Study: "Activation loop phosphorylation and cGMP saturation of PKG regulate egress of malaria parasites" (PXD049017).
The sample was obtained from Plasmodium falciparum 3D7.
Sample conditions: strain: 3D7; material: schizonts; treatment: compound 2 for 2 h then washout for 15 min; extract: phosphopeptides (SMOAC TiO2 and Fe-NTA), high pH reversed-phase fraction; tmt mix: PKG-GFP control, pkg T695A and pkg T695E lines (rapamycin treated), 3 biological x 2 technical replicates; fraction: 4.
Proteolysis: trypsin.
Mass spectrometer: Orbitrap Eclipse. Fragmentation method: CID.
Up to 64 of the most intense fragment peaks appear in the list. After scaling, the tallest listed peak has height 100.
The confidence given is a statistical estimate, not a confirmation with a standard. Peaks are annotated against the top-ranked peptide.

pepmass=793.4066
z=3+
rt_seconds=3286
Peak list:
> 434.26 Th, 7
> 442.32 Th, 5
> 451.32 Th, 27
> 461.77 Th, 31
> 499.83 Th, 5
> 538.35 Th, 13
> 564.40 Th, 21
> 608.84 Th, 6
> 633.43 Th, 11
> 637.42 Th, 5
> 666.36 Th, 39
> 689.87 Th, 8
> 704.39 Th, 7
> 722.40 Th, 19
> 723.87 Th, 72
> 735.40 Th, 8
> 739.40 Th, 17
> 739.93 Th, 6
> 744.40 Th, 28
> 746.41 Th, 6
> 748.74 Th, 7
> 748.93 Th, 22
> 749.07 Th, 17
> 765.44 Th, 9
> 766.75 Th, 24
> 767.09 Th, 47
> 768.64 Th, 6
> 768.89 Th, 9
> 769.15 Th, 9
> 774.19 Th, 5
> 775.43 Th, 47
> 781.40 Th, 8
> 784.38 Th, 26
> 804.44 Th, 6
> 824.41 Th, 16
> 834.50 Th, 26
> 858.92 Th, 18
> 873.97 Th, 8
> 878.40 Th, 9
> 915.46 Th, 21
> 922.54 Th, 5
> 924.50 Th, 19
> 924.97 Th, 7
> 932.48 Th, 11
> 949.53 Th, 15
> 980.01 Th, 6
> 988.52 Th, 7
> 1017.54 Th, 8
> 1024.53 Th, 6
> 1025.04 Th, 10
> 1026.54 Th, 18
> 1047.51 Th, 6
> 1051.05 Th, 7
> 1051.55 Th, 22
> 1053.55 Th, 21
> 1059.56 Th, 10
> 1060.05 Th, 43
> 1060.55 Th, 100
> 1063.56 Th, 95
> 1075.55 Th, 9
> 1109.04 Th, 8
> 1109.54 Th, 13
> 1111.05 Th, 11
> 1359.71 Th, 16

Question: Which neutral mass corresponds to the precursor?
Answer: 2377.198 Da; that is (m/z − 1.00728) times 3.

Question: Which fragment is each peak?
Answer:
ion	m/z
y1+ +K(+304.21)	451.32
y2+ +L	564.40
y5+ +SNS(+79.97)	932.48
y6+ +D	1047.51
b4+	784.38
b5++ +K(+304.21)	608.84
b6++ +D	666.36
b7++ +D	723.87
b9++ +SN	824.41
y3-H3PO4+	633.43
y5-H3PO4+	834.50
y6-H3PO4+	949.53
y8-H3PO4++	748.93
b10-H3PO4++	858.92

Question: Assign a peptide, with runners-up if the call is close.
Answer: (+304.21)-SYNDK(+304.21)DDSNS(+79.97)LK(+304.21) (prob. 98%)

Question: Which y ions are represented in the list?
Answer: y1, y2, y5 and y6.

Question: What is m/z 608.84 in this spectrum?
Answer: The signal at m/z 608.84 is annotated b5++: the first 5 residues (SYNDK), charge 2+.